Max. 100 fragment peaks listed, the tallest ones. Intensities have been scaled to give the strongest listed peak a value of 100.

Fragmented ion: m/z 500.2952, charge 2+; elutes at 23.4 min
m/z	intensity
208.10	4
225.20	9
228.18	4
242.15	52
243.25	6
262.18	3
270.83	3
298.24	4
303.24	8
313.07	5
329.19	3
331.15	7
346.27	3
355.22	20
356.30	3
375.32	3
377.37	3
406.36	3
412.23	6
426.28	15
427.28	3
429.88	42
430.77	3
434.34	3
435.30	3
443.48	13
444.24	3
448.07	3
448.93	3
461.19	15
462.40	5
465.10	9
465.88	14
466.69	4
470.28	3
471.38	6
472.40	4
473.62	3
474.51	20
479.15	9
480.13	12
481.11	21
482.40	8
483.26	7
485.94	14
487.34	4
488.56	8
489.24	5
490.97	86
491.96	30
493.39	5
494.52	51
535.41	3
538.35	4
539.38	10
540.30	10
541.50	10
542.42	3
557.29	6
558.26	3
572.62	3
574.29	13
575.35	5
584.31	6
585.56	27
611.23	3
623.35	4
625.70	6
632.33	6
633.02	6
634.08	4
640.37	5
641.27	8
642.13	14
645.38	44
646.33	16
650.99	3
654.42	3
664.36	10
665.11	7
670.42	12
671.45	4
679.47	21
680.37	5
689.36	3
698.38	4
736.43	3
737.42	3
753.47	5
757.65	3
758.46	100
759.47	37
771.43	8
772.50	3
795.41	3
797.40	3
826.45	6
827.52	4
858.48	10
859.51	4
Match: LQIAIDQAK
Confidence in the match: 99%
Modifications: none; Calculated mass: 998.5760 Da; Error: -0.2 ppm; Matched intensity: 42%; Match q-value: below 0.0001; Protein match: NADH dehydrogenase (B2M23_11930, A0AAC9QUJ7); Protein positions: 249-257; Residues the ladder does not order: L1-Q2, Q7-K9
Interpreted peaks: [(225.20, "b2-NH3"), (242.15, "b2"), (329.19, "y3-NH3"), (346.27, "y3"), (355.22, "b3"), (356.30, "b3 M+1"), (426.28, "b4"), (427.28, "b4 M+1"), (461.19, "y4"), (490.97, "parent-H2O^2"), (539.38, "b5"), (557.29, "y5-NH3"), (558.26, "y5-NH3 M+1"), (574.29, "y5"), (575.35, "y5 M+1"), (645.38, "y6"), (646.33, "y6 M+1"), (654.42, "b6"), (758.46, "y7"), (759.47, "y7 M+1")]

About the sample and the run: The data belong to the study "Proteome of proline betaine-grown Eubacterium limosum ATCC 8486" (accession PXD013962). In terms of species, the sample is from Eubacterium limosum. The sample: strain: ATCC 8486; material: cells; medium: defined medium with 50 mM proline betaine; treatment: growth substrate proline betaine. The peptides come from proteins digested with trypsin. Tandem mass spectra were obtained on Orbitrap Fusion. The fragment scans are low resolution (about ±0.5 m/z).